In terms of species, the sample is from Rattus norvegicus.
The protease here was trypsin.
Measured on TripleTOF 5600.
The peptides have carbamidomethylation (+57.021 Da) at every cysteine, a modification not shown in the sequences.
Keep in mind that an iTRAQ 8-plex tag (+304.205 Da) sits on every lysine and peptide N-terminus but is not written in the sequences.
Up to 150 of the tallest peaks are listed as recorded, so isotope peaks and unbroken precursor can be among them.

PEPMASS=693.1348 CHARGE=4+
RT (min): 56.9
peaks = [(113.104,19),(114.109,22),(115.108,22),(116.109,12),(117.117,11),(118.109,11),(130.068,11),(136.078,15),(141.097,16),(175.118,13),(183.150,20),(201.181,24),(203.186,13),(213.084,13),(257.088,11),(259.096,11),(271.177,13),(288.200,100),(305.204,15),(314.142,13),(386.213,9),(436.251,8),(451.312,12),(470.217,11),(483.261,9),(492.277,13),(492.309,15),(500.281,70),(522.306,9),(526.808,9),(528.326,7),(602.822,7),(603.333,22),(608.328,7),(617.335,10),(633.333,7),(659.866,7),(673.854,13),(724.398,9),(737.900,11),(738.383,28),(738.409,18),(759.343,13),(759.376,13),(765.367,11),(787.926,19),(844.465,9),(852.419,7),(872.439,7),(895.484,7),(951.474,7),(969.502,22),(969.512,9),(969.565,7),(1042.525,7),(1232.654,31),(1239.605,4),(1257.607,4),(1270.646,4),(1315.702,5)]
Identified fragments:
y1 +R	175.118
y2 +L	288.200
y4 +PD	500.281
y7 +GSD	759.376
y8 +L	872.439
y9 +P	969.502
b1 +M	436.251
b5(2+)	617.335
b7(2+) +IE	738.409
b8(2+) +V	787.926
b9(2+) +L	844.465
y2-NH3	271.177
y4-NH3	483.261
y9-H2O	951.474
b4-H2O(2+)	526.808
b5-H2O(2+)	608.328
b17-H2O(2+)	1232.654
internal DP	213.084
Imm-Y	136.078
reporter	113.104
reporter	114.109
reporter	115.108
reporter	116.109
reporter	117.117
reporter	118.109
Call: MKDSYIEVLLPLGSDPDLR, 99%
PTMs: only the fixed ones | Calculated monoisotopic mass: 2768.5244 Da | Precursor mass error: -5.2 ppm | Bonds covered: 11 of 18 | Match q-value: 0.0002 | Organism: Rattus norvegicus | Neutral mass: 2768.510 Da